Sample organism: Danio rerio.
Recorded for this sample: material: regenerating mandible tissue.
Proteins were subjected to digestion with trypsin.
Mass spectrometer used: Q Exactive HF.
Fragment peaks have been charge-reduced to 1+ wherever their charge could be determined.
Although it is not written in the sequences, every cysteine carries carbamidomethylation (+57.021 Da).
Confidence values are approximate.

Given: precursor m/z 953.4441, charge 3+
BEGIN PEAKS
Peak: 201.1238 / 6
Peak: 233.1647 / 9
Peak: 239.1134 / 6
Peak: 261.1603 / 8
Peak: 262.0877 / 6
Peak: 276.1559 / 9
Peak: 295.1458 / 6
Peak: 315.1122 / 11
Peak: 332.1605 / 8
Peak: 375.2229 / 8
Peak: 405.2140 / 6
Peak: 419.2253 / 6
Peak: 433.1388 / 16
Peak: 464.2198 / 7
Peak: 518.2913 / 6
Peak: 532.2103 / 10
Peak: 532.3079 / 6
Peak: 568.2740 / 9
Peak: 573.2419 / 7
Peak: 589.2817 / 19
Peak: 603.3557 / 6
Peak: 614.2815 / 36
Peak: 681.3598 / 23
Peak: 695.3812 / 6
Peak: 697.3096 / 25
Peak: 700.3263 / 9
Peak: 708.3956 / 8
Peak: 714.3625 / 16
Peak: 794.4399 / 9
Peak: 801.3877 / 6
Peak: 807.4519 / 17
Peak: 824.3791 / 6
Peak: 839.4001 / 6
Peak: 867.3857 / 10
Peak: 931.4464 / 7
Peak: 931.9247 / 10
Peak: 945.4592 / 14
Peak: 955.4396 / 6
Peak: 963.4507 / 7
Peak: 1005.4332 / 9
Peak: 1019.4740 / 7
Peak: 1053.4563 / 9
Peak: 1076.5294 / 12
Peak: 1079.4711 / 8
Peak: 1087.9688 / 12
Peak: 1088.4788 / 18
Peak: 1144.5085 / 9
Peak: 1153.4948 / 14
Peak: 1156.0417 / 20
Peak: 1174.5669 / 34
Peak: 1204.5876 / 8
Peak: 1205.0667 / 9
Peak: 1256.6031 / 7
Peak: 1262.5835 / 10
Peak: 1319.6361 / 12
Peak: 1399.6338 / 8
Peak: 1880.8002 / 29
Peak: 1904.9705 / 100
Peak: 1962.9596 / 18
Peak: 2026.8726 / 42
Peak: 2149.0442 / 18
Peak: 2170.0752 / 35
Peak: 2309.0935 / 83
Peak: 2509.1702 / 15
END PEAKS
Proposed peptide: DSM[+15.9949]TVCWTRPESDGGNEIVGYIVEK [probable]
Elemental formula: C121H188N32O44S2 | Precursor mass error: +7.2 ppm | Intensity explained: 25% | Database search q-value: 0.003 | From protein: Titin isoform X1 (ttn.2, A0AC58GHF7) | Residues: 22531-22555 | Neutral mass: 2857.310 Da | Residues the ladder does not order: D1-M3, T8-R9, P10-I18, G20-I22, E24-K25
Labelled peaks: y2 +EK 276.16, y3 +V 375.22, y6 +GYI 708.40, y7 +V 807.45, y18 1962.96, y19 +W 2149.04, y20 +C 2309.09, y21 2+ +V 1204.59, y22 +T 2509.17, b9 1153.49, y23-H2O 2+ 1319.64, b4-H2O 433.14, b5-H2O 532.21